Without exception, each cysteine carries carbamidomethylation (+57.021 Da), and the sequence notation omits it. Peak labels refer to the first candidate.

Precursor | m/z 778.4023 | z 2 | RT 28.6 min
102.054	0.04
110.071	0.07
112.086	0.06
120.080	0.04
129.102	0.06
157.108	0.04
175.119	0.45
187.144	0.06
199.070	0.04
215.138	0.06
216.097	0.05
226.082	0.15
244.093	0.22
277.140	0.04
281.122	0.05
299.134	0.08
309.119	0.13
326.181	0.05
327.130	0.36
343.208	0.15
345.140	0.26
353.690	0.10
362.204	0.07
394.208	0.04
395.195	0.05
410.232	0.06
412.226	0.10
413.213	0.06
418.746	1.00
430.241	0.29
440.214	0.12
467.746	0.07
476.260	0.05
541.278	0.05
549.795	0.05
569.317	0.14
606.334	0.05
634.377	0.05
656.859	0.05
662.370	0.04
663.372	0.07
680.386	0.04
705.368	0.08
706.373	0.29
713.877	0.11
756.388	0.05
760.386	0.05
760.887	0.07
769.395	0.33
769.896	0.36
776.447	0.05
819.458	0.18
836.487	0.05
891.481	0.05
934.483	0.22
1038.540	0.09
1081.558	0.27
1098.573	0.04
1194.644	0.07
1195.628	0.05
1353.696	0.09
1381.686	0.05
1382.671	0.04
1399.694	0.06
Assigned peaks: 175.119 -> y1 +R, 343.208 -> y3 +PA, 430.241 -> y4 +S, 362.204 -> y6++ +HR, 836.487 -> y7 +I, 418.746 -> y7++, 476.260 -> y8++ +D, 1098.573 -> y9 +F, 549.795 -> y9++, 606.334 -> y10++ +L, 656.859 -> y11++ +T, 713.877 -> y12++ +N, 244.093 -> b2 +EN, 345.140 -> b3 +T, 1381.686 -> b12, 157.108 -> y1-H2O, 326.181 -> y3-NH3, 412.226 -> y4-H2O, 413.213 -> y4-NH3, 569.317 -> y5-NH3, 706.373 -> y6-NH3, 353.690 -> y6-NH3++, 819.458 -> y7-NH3, 410.232 -> y7-NH3++, 934.483 -> y8-NH3, 467.746 -> y8-NH3++, 1081.558 -> y9-NH3, 541.278 -> y9-NH3++, 1194.644 -> y10-NH3, 705.368 -> y12-NH3++, 226.082 -> b2-H2O, 327.130 -> b3-H2O, 440.214 -> b4-H2O, 102.054 -> a1, 216.097 -> a2, 1353.696 -> a12, 769.395 -> p-H2O++, 769.896 -> p-NH3++, 187.144 -> TL-CO internal, 215.138 -> TL internal, 110.071 -> imm. H, 112.086 -> imm. R-NH3, 120.080 -> imm. F
Possible identities:
1. ENTLFDIHRSPAR | 99%
Modified residues: none
Chemical formula: C67H106N22O21
Theoretical neutral mass: 1554.7903 Da
Precursor mass error: -0.2 ppm
Share of listed intensity explained: 84%
Bonds covered: 10 of 12
Neutral mass: 1554.790 Da
Order not fixed by the main ion series: H8-R9, P11-A12

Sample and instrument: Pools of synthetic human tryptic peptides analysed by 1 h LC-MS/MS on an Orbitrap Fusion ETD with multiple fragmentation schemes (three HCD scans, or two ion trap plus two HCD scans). The fragments were produced by HCD. Sample: chemically synthesised peptides.